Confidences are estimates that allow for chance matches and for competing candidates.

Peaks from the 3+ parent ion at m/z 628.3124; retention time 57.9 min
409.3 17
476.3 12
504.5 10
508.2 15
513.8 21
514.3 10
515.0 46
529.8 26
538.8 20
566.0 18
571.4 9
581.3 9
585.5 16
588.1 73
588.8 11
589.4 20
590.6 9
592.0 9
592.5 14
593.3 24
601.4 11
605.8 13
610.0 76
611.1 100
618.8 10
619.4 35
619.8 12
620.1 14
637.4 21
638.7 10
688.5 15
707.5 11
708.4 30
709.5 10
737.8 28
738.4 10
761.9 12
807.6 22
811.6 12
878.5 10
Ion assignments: 409.3 (y3) | 508.2 (y4) | 637.4 (y5) | 708.4 (y6) | 807.6 (y7) | 878.5 (y8) | 476.3 (b4) | 589.4 (b5) | 588.1 (b11^2+) | 688.5 (b13^2+) | 811.6 (b15^2+) | 619.4 (y5-H2O) | 709.5 (y6 13C)
Potential peptides: {"AVC[Propionamide]MISNNTAVAEVFSR": "70%", "another sequence or form": "30%"}
Precursor neutral mass: 1881.915 Da

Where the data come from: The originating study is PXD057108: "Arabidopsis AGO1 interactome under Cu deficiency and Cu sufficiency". The biological material was derived from Arabidopsis thaliana. The study searches for proteins interacting with ARGONAUTE 1 (AGO1) in Arabidopsis seedlings grown under copper deficiency or copper sufficiency. Twin-Strep-tagged AGO1 complexes from independent transgenic lines were affinity purified and identified by tandem MS, with a TST-GFP line as a control for nonspecific binding. The digestion used trypsin. The peptide ions were fragmented by CID; the mass spectrometer was Orbitrap Fusion. Fragments were measured at unit resolution, so match them within 0.5 m/z.